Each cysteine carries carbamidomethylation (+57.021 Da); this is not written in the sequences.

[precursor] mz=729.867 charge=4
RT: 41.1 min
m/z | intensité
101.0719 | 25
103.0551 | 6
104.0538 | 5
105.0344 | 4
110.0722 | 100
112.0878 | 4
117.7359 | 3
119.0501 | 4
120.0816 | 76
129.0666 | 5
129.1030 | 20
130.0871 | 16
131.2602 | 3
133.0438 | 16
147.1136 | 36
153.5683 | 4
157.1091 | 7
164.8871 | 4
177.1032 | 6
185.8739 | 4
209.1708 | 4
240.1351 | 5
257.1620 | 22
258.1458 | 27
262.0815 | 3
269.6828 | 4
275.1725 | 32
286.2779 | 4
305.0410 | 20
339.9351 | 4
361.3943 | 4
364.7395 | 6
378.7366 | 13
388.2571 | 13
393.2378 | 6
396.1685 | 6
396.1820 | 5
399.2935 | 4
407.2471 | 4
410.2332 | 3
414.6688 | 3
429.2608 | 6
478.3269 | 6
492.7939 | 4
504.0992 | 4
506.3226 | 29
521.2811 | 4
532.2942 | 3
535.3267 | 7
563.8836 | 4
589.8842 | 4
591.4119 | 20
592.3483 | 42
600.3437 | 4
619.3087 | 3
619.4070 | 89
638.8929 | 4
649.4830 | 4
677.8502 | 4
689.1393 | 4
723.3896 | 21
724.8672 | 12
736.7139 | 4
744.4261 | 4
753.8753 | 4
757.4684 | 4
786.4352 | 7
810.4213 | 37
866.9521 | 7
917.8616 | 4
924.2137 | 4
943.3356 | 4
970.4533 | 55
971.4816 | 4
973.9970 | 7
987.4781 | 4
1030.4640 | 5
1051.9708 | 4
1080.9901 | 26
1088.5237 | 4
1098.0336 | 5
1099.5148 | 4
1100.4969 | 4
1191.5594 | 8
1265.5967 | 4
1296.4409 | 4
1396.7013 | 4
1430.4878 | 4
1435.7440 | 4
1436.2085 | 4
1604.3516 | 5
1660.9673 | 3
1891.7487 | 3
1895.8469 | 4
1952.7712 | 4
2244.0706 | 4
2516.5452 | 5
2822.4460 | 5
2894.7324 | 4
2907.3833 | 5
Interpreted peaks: 147.11 = y1 +K; 275.17 = y2 +Q; 388.26 = y3 +I; 535.33 = y4 +F; 592.35 = y5 +G; 723.39 = y6 +M; 810.42 = y7 +S; 970.45 = y8 +C; 1030.46 = y17++; 1080.99 = y18++ +T; 393.24 = b3 +RHV; 506.32 = b4 +L; 619.41 = b5 +I; 378.74 = b6++ +H; 429.26 = b7++ +T; 600.34 = b10++ +GER; 786.44 = b13++ +PFQ; 974.00 = b16++ +CSQ; 1191.56 = b20++; 129.10 = y1-H2O; 130.09 = y1-NH3; 257.16 = y2-H2O; 258.15 = y2-NH3; 1088.52 = b18-H2O++; 478.33 = a4; 591.41 = a5; 101.07 = Imm-Q; 104.05 = Imm-M; 110.07 = Imm-H; 112.09 = Imm-R-NH3; 120.08 = Imm-F; 133.04 = Imm-C(cam)
What it could be:
- RHVLIHTGERPFQCSQCSMGFIQK - confident, 99%
Mods: only the fixed ones
Elemental formula: C125H198N40O35S3
Monoisotopic mass: 2915.4105 Da
Bonds covered: 15 of 23
Protein: Zinc finger protein 281 (ZNF281, Q9Y2X9)
Protein's organism: Homo sapiens
Observed mass: 2915.439 Da
Order taken from the database: R1-V3, G8-R10, P11-Q13, C14-Q16

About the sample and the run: The sample material stems from Homo sapiens. The sample: strain: U2OS; material: cells; method: Q Exactive HF; fraction: F6. The peptides result from digestion with trypsin. Dissociation method: HCD.